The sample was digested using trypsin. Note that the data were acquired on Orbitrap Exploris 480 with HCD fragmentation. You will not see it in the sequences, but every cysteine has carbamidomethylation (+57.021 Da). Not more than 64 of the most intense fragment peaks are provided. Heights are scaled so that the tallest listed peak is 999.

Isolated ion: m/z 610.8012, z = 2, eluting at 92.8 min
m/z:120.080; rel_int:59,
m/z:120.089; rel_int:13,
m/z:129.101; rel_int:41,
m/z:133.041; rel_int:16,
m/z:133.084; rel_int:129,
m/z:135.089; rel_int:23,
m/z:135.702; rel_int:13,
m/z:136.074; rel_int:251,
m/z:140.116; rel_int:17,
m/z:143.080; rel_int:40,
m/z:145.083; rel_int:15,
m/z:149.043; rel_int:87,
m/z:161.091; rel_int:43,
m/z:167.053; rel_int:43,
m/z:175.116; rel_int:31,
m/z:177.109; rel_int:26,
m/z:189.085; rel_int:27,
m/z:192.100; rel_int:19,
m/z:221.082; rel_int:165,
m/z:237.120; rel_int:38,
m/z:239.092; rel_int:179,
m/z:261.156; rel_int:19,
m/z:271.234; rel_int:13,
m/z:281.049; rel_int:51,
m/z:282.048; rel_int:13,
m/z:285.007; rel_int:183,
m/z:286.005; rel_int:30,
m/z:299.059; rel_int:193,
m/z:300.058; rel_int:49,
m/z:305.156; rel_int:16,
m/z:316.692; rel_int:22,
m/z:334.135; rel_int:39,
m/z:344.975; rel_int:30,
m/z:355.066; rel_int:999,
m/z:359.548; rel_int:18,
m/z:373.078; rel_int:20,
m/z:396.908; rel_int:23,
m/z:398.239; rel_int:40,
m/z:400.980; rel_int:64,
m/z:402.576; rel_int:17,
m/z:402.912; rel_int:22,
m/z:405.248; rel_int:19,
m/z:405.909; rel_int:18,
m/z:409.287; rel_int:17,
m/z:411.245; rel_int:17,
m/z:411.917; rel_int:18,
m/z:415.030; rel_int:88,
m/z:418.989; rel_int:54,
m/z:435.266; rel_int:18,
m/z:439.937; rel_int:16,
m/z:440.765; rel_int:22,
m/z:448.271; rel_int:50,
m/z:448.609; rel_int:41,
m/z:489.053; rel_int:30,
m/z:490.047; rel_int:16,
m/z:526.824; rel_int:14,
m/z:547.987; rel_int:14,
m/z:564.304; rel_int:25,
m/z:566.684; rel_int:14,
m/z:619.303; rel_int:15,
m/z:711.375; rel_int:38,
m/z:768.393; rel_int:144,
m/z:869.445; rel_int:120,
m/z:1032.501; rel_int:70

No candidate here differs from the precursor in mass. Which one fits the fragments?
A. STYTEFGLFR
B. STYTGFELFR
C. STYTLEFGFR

The answer is B.

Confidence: 0.99
Fragment matches: y1 175.12; y3 435.27; y4 564.30; y5 711.38; y6 768.39; y7 869.45; y8 1032.50; b2 189.09; y2-17 305.16; b3-18 334.14; a2 161.09; imm. F 120.08; imm. Y 136.07